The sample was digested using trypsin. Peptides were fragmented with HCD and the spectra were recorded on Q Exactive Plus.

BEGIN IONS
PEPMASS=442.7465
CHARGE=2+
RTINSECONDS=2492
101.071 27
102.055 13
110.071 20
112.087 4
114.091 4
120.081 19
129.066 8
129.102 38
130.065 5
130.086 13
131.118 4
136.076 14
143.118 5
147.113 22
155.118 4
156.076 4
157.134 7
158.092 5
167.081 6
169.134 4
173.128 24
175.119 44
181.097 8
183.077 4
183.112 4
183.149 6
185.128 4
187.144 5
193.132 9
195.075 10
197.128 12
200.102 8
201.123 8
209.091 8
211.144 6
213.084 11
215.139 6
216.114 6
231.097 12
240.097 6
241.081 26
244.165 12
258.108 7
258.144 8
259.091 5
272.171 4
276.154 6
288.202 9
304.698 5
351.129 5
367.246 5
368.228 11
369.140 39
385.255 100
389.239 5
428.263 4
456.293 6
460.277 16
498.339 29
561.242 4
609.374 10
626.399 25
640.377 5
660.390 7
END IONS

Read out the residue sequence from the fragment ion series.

For precursor m/z 442.7465 and charge 2+: neutral mass 883.478 Da.

The y ladder begins at 19.018 (water plus a proton) and is read from the C-terminus:
y1 175.119: +156.101 = R
y2 288.202: +113.083 = L/I
y3 385.255: +97.053 = P
y4 498.339: +113.084 = L/I
y5 626.399: +128.060 = Q
Mass difference, last y ion to MH+: 258.09 = perhaps E + E

Combined: <258.09>QLPLR. These steps give only the mass of each gap. L is written for L/I.

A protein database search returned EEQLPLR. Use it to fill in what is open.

258.09: EE, 258.085 by calculation
The peptide's calculated mass is 883.476 Da.

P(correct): 99%
Peak annotations: 101.071 imm. Q; 102.055 a(1); 112.087 imm. R-NH3; 158.092 y(1)-NH3; 175.119 y(1); 183.149 internal LP-CO; 211.144 internal LP; 231.097 a(2); 240.097 internal EQ-H2O; 241.081 b(2)-H2O; 258.108 internal EQ; 259.091 b(2); 288.202 y(2); 367.246 y(3)-H2O; 368.228 y(3)-NH3; 369.140 b(3)-H2O; 385.255 y(3); 498.339 y(4); 609.374 y(5)-NH3; 626.399 y(5)